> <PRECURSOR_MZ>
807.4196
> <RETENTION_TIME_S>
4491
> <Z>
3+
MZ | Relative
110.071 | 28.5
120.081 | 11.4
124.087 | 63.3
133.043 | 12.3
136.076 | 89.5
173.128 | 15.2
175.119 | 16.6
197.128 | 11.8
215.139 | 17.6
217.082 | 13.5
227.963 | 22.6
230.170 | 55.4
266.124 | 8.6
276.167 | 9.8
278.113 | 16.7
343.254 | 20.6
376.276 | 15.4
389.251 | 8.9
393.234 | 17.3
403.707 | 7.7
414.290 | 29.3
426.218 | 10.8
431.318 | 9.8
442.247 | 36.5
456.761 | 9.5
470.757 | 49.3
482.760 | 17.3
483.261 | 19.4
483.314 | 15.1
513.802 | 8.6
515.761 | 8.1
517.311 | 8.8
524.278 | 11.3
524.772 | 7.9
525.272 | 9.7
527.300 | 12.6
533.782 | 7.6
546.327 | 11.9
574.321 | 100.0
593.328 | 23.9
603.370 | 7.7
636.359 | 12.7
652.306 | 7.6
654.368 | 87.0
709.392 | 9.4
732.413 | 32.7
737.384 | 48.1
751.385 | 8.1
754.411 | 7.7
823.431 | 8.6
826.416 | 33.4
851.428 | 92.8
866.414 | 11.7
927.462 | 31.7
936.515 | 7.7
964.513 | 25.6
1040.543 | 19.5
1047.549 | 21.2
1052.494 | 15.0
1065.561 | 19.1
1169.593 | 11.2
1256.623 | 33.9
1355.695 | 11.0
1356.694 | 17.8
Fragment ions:
- y1 +R, 175.12
- y2 +T, 276.17
- y3 +L, 389.25
- y4 +Q, 517.31
- y5 +H, 654.37
- y7 +GD, 826.42
- y8 +T, 927.46
- y9 +L, 1040.54
- y10 +E, 1169.59
- y11 +S, 1256.62
- y12 +V, 1355.70
- b1 +[TMT6plex]-L, 343.25
- b2 +A, 414.29
- b3 +C[Carbamidomethyl], 574.32
- b4 +Y, 737.38
- b5 +N, 851.43
- b6 +L, 964.51
- b7 +T, 1065.56
- y5-H2O, 636.36
- y6-H2O, 751.39
- b7-H2O, 1047.55
- a3, 546.33
- a4, 709.39
- a5, 823.43
- a6, 936.52
- LT-H2O internal, 197.13
- LT internal, 215.14
- SE internal, 217.08
- HQ internal, 266.12
- YN internal, 278.11
- immonium H, 110.07
- immonium C(cam), 133.04
- immonium Y, 136.08
- cleaved tag, 230.17
- y12 13C, 1356.69
Proposed sequence: [TMT6plex]-LAC[Carbamidomethyl]YNLTVSELTGDHQLTR
Confidence: firm
Other candidates: n/a
PTMs: a TMT 6/10/11-plex tag on the N-terminus and carbamidomethylation on C3; Molecular formula: C101[13C]4H171N28[15N]O34S; Theoretical neutral mass: 2419.2368 Da; Cleavages seen: 17 of 18; Protein match: U5 small nuclear ribonucleoprotein 200 kDa helicase (Brr2, Q9VUV9); Protein positions: 559-577; Observed mass: 2419.237 Da

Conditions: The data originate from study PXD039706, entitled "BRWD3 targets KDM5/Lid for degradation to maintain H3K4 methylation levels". The sample was taken from Drosophila melanogaster. Experimental condition: material: embryos; time: 18-24 h after egg laying; extract: anti-HA immunoprecipitation; mixed conditions: BRWD3-HA IP and Oregon-R control IP, 3 replicates each. Protein digestion was performed with trypsin. Setup: Orbitrap Fusion, HCD.